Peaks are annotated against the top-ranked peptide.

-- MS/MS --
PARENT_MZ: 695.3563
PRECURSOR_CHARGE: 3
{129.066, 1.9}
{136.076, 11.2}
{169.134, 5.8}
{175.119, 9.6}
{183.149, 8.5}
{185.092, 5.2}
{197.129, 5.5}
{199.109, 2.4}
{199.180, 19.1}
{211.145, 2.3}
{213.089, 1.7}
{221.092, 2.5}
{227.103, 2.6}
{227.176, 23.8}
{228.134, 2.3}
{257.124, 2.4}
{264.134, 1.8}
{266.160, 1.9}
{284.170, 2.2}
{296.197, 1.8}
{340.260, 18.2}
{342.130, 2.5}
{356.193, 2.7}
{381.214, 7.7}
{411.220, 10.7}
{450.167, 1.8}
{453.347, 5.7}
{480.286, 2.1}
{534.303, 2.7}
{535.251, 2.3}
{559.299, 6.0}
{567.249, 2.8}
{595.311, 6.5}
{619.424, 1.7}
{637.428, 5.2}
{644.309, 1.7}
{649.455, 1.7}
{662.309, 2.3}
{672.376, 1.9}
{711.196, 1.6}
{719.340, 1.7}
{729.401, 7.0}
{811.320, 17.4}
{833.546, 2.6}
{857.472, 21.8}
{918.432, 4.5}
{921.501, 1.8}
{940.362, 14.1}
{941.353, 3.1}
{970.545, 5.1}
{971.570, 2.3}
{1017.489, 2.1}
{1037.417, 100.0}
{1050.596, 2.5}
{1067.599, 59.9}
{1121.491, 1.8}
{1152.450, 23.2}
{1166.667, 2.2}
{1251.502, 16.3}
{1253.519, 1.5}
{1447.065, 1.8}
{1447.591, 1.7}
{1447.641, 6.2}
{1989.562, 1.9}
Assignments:
y1 175.12
y4 567.25
y6 811.32
y7 940.36
y8 1037.42
y9 1152.45
y10 1251.50
y12 1447.64
b2 227.18
b3 340.26
b4 453.35
b6 637.43
b8 833.55
b6-H2O 619.42
a2 199.18
int PV-CO 169.13
int LP-CO 183.15
int PS 185.09
int PV 197.13
int PE-CO 199.11
int LP 211.15
int DP 213.09
int PE 227.10
int PVV 296.20
int DPE 342.13
int PSPV 381.21
int PSPVVD 595.31
Y immonium 136.08
Matches: {"IILLPSPVVDPEDENYDR": 0.99}
PTMs: none | Calculated mass: 2083.0474 Da | Mass error: -0.1 ppm | Matched intensity: 65% | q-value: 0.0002 | Precursor neutral mass: 2083.047 Da

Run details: Species in the dataset: Spodoptera frugiperda and Trichoplusia ni. Conditions of this sample: strain: High Five; material: cells; extract: tryptic peptides, high pH reversed-phase prefractionated; method: MaxQuant Andromeda peak list, HCD FTMS. Protein cleavage by trypsin. The software merged each recognised isotope cluster into one peak at charge 1.